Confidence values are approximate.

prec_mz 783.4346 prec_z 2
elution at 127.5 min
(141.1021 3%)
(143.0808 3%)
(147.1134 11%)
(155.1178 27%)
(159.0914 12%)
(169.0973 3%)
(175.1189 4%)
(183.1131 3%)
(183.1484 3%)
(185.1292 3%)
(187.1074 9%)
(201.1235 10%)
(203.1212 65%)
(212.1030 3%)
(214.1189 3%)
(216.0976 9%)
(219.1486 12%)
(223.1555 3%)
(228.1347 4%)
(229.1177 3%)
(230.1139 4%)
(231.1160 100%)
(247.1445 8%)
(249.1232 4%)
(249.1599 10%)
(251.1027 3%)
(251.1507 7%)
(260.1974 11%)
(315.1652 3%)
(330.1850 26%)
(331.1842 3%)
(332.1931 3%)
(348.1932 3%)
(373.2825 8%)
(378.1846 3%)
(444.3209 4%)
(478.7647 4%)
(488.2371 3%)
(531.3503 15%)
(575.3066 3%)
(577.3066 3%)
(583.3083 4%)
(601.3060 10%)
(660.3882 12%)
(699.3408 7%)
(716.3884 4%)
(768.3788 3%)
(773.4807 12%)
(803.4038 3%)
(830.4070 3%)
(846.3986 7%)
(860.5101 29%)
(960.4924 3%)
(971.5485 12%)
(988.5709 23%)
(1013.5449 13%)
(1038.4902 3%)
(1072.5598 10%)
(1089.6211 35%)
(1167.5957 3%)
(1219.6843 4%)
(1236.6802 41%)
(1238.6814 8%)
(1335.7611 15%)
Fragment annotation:
* 147.1134 = y(1)
* 260.1974 = y(2)
* 373.2825 = y(3)
* 444.3209 = y(4)
* 531.3503 = y(5)
* 660.3882 = y(6)
* 773.4807 = y(7)
* 860.5101 = y(8)
* 988.5709 = y(9)
* 1089.6211 = y(10)
* 1236.6802 = y(11)
* 1335.7611 = y(12)
* 231.1160 = b(2)
* 330.1850 = b(3)
* 971.5485 = y(9)-NH3
* 203.1212 = a(2)
* 183.1131 = internal SL-H2O
* 185.1292 = internal AI
* 201.1235 = internal SL
* 212.1030 = internal TQ-H2O
* 216.0976 = internal QS
* 219.1486 = internal VF-CO
* 230.1139 = internal TQ
* 247.1445 = internal VF
* 249.1232 = internal FT
* 348.1932 = internal VFT
* 378.1846 = internal MVF
Possible identities:
#1 VMVFTQSLESAILK (firm)
Calculated monoisotopic mass: 1564.8535 Da
Share of listed intensity explained: 70%
Protein match: Two-component response regulator (Bd2139, Q6ML78)
Species: Bdellovibrio bacteriovorus

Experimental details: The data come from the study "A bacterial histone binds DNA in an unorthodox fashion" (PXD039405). Sample details: organism: Bdellovibrio bacteriovorus; material: cells; extract: whole cell extract; method: Q Exactive, HCD, 120 min gradient. Proteins were digested with trypsin. Dissociation method: HCD.